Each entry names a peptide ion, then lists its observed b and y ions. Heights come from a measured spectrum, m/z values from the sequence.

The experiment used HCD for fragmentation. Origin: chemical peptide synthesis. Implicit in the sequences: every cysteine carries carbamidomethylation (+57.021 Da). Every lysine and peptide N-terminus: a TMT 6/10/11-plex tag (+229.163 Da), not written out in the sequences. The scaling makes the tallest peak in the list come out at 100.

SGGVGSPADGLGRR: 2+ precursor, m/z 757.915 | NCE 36
175.119[99] <y1+>
317.202[10] <b1+>
331.220[2] <y2+>
374.224[5] <b2+>
388.242[1] <y3+>
431.245[10] <b3+>
530.314[14] <b4+>
558.347[69] <y5+>
587.335[11] <b5+>
599.818[3] <y13++>
670.860[36] <b13++>
673.374[2] <y6+>
674.367[25] <b6+>
841.464[5] <y8+>
842.457[7] <b8+>
928.496[2] <y9+>
957.484[100] <b9+>
985.517[4] <y10+>
1014.505[6] <b10+>
1127.589[6] <b11+>
1184.611[7] <b12+>
1198.629[1] <y13+>
1340.712[34] <b13+>

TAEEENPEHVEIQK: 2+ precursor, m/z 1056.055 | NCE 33
331.218[28] <b1+>
376.276[55] <y1+>
402.255[21] <b2+>
504.334[66] <y2+>
531.298[46] <b3+>
604.845[5] <y8++>
617.418[52] <y3+>
633.794[16] <b9++>
660.340[41] <b4+>
661.867[4] <y9++>
683.328[11] <b10++>
726.388[2] <y10++>
746.461[76] <y4+>
747.849[37] <b11++>
789.383[66] <b5+>
790.910[8] <y11++>
804.391[9] <b12++>
845.529[53] <y5+>
855.431[4] <y12++>
868.420[8] <b13++>
890.949[11] <y13++>
903.426[100] <b6+>
982.588[44] <y6+>
1000.478[6] <b7+>
1129.521[48] <b8+>
1208.684[81] <y8+>
1266.580[34] <b9+>
1322.727[25] <y9+>
1365.648[22] <b10+>
1451.769[10] <y10+>
1494.691[23] <b11+>
1580.812[8] <y11+>
1607.775[9] <b12+>
1709.854[4] <y12+>
1735.834[4] <b13+>
1780.891[3] <y13+>

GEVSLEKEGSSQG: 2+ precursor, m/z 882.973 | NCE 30
204.098[3] <y2+>
515.303[41] <b3+>
564.226[3] <y6+>
601.363[30] <b7++>
602.335[15] <b4+>
665.885[79] <b8++>
694.395[22] <b9++>
715.419[13] <b5+>
737.911[48] <b10++>
781.427[50] <b11++>
844.461[35] <b6+>
845.457[100] <b12++>
921.484[37] <y7+>
1050.526[19] <y8+>
1163.611[10] <y9+>
1201.719[7] <b7+>
1250.643[41] <y10+>
1330.762[6] <b8+>

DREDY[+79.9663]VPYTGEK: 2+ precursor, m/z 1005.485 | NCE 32
345.197[19] <b1+>
376.276[64] <y1+>
501.298[18] <b2+>
505.318[13] <y2+>
562.340[41] <y3+>
630.341[17] <b3+>
663.387[39] <y4+>
674.295[3] <b8++>
745.368[100] <b4+>
817.850[2] <b11++>
826.451[6] <y5+>
833.390[84] <y11++>
923.504[100] <y6+>
1022.572[11] <y7+>
1087.466[43] <b6+>
1265.602[44] <y8+>
1347.582[8] <b8+>
1380.629[7] <y9+>
1448.630[3] <b9+>
1509.671[3] <y10+>
1634.694[11] <b11+>
1665.772[6] <y11+>

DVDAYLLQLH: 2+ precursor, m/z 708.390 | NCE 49
156.077[100] <y1+>
269.161[9] <y2+>
345.197[31] <b1+>
444.266[11] <b2+>
559.292[96] <b3+>
630.330[80] <b4+>
793.393[53] <b5+>
906.477[12] <b6+>
1019.561[1] <b7+>

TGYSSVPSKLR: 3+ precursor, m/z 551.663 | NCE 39
175.119[100] <y1+>
288.203[9] <y2+>
323.234[4] <y3++>
331.218[22] <b1+>
366.750[2] <y4++>
388.239[29] <b2+>
415.276[84] <y5++>
464.811[14] <y6++>
508.327[10] <y7++>
551.843[38] <y8++>
633.374[8] <y9++>
638.335[30] <b4+>
645.461[2] <y3+>
661.885[34] <y10++>
683.393[25] <b9++>
725.367[78] <b5+>
739.935[30] <b10++>
824.435[23] <b6+>
829.546[68] <y5+>
928.614[4] <y6+>
1015.646[6] <y7+>
1102.678[9] <y8+>
1265.741[1] <y9+>
1322.763[4] <y10+>

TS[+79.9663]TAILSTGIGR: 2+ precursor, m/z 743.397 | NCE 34
175.119[48] <y1+>
232.140[4] <y2+>
331.218[12] <b1+>
402.246[4] <y4+>
498.216[2] <b2+>
503.294[3] <y5+>
590.326[8] <y6+>
670.301[3] <b4+>
703.410[100] <y7+>
783.385[4] <b5+>
816.494[7] <y8+>
887.531[4] <y9+>
896.469[2] <b6+>
988.579[7] <y10+>

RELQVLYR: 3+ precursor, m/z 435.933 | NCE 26
175.119[62] <y1+>
193.639[13] <b1++>
226.137[5] <y3++>
258.161[30] <b2++>
275.671[4] <y4++>
314.703[14] <b3++>
338.182[27] <y2+>
339.700[1] <y5++>
378.732[38] <b4++>
386.271[1] <b1+>
428.266[55] <b5++>
451.266[72] <y3+>
484.808[100] <b6++>
550.335[61] <y4+>
566.340[58] <b7++>
628.398[12] <b3+>
678.393[20] <y5+>
756.457[5] <b4+>
791.477[15] <y6+>
855.525[5] <b5+>
920.520[4] <y7+>
968.609[6] <b6+>

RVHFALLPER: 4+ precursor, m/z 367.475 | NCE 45
175.119[100] <y1+>
193.639[17] <b1++>
201.111[11] <y3++>
243.174[3] <b2++>
304.162[34] <y2+>
311.703[92] <b3++>
385.237[45] <b4++>
386.271[15] <b1+>
401.214[67] <y3+>
420.756[17] <b5++>
485.340[15] <b2+>
514.298[2] <y4+>
622.399[25] <b3+>
769.467[6] <b4+>
840.504[3] <b5+>

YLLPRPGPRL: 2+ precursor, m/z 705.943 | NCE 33
385.256[1] <y3+>
393.234[6] <b1+>
453.288[1] <y8++>
506.318[8] <b2+>
509.830[2] <y9++>
539.330[9] <y5+>
640.395[100] <b9++>
792.484[5] <y7+>
872.556[4] <b5+>
905.568[2] <y8+>
1018.652[3] <y9+>

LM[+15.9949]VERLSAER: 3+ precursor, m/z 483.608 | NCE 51
175.119[100] <y1+>
304.162[7] <y2+>
343.254[59] <b1+>
366.212[7] <y6++>
375.199[15] <y3+>
430.733[2] <y7++>
462.231[42] <y4+>
480.267[4] <y8++>
490.290[8] <b2+>
575.315[32] <y5+>
589.358[2] <b3+>